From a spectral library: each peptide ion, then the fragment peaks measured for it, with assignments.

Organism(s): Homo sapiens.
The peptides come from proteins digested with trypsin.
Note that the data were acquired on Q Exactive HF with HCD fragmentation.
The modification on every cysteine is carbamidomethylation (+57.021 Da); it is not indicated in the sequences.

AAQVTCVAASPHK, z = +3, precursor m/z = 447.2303
101.071 5166 "immonium Q"
110.071 1782 "immonium H"
115.087 8125 "a2"
119.081 1497
129.102 3728 "y1-H2O"
130.086 1365 "y1-NH3"
133.043 2603 "immonium C(cam)"
143.081 5479 "b2"
147.112 3159 "y1"
157.133 3228
175.119 2676
183.112 2571 "int(VT-H2O)"
185.165 10000
200.103 1906 "int(AQ)"
200.139 2494 "int(QV-CO)"
201.123 1559 "int(VT)"
213.159 3003
228.133 1240 "int(QV)"
234.144 1392
235.119 2198 "int(PH)"
262.086 2201 "int(TC)"
266.161 1168 "y2-H2O"
270.145 1294
271.139 2362 "b3"
284.171 2396 "y2"
361.026 2544
381.224 5420 "y3"
422.225 1566
425.261 1235
468.258 2460 "y4"
485.739 1230 "y9++"
539.293 3682 "y5"
553.262 1561
610.330 8198 "y6"
664.290 1838
682.306 8730
709.409 2769
781.375 3589
869.431 1559 "y8"
970.475 1573 "y9"
Confidence in the match: 0.99

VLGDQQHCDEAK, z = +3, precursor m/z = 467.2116
101.071 3891 "immonium Q"
110.071 1287 "immonium H"
120.080 1384
129.102 9300 "y1-H2O"
130.086 5638 "y1-NH3"
136.075 5103
147.112 9369 "y1"
173.055 1479 "int(GD)"
175.118 2144
185.164 10000 "a2"
187.143 1347
196.143 1172
197.128 2044
201.123 1249 "y2-NH3"
213.159 1823 "b2"
214.154 1123
218.149 4466 "y2"
233.131 2566
262.138 1966
294.180 1480
317.191 1110
329.180 1237 "y3-H2O"
358.207 2745
405.212 1178
457.227 4069
458.221 1184
486.264 1331
499.704 2041 "y8-NH3++"
562.262 1110
566.228 1166
594.238 6116 "y10++"
599.349 1230
622.247 2180 "y5"
650.778 2616 "y11++"
655.299 1210
670.386 2066
690.320 2070
759.304 2850 "y6"
785.411 3197
970.325 1417
Confidence in the match: 0.99

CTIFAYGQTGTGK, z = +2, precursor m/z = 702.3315
120.081 2220 "immonium F"
129.102 2148 "y1-H2O"
133.043 3168 "a1"
136.075 1191 "immonium Y"
143.081 1111
147.113 1571 "y1"
153.066 2107
171.076 3545
175.119 2041
185.128 1642
187.144 1637 "int(TI-CO)"
189.069 1858
197.128 1219 "int(TI-H2O)"
200.139 1799
201.122 964
204.134 1536 "y2"
215.139 1648 "int(TI)"
228.134 1215
233.164 914 "int(IF-CO)"
234.090 4773 "a2"
244.074 10000 "b2-H2O"
261.159 871 "int(IF)"
262.085 8852 "b2"
288.202 5141
305.181 898 "y3"
347.173 891 "a3"
357.158 7621 "b3-H2O"
362.203 2793 "y4"
375.169 4711 "b3"
463.251 3507 "y5"
648.330 4976 "y7"
811.393 5418 "y8"
848.409 2557
882.430 5548 "y9"
893.373 937
961.490 895
1029.497 6461 "y10"
1062.549 1003
1106.488 1110
1142.583 2114 "y11"
Confidence in the match: 0.99

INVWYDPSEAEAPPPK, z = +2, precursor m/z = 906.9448
127.086 454
136.075 552 "immonium Y"
147.112 371 "y1"
159.091 1414 "immonium W"
183.113 320
186.123 377 "int(NV-CO)"
195.112 327 "int(PP)"
200.139 419 "a2"
211.108 596 "b2-NH3"
214.118 518 "int(NV)"
228.134 10000 "b2"
244.164 837 "y2"
258.160 627 "int(VW-CO)"
262.086 672
282.180 319
284.160 337
286.155 1534 "int(VW)"
310.175 538 "b3-NH3"
322.154 536 "int(WY-CO)"
327.202 4651 "b3"
341.218 1864 "y3"
350.148 333 "int(WY)"
375.169 707
400.197 735 "int(NVW)"
438.270 8770 "y4"
448.149 464
465.175 539 "int(WYD)"
468.260 800
485.285 584 "a4"
509.308 947 "y5"
513.281 1077 "b4"
564.247 345 "int(VWYD)"
585.252 381 "int(PSEAEA)"
676.345 511 "b5"
700.274 370
709.388 405 "y7"
1022.514 3750 "y10"
1137.541 1746 "y11"
1300.604 1770 "y12"
1486.678 698 "y13"
Confidence in the match: 0.99

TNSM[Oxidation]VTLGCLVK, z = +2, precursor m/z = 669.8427
101.071 2468
120.081 5781
129.065 2600
129.102 4641 "y1-H2O"
130.086 3616 "y1-NH3"
132.077 4758
136.075 6558
143.081 1710
147.112 7646 "y1"
171.076 3489
175.119 3213
185.055 1993
201.123 3699
216.098 4502 "b2"
226.082 3508
229.118 2891
235.075 2346
243.108 3875
246.180 2050 "y2"
248.160 1840
282.182 1570
303.129 1721 "b3"
341.144 1681
361.025 1636
415.126 1998
433.137 1565 "b4-NH3"
442.277 2075
497.282 4424
562.800 3623
576.317 4890 "y5"
631.343 1638
637.791 3433
689.401 3665 "y6"
790.448 10000 "y7"
889.520 5098 "y8"
1036.563 1702 "y9"
1059.588 1667 "y10-CH4SO"
1094.576 1560
1095.568 1621
1123.588 2690 "y10"
Confidence in the match: 0.99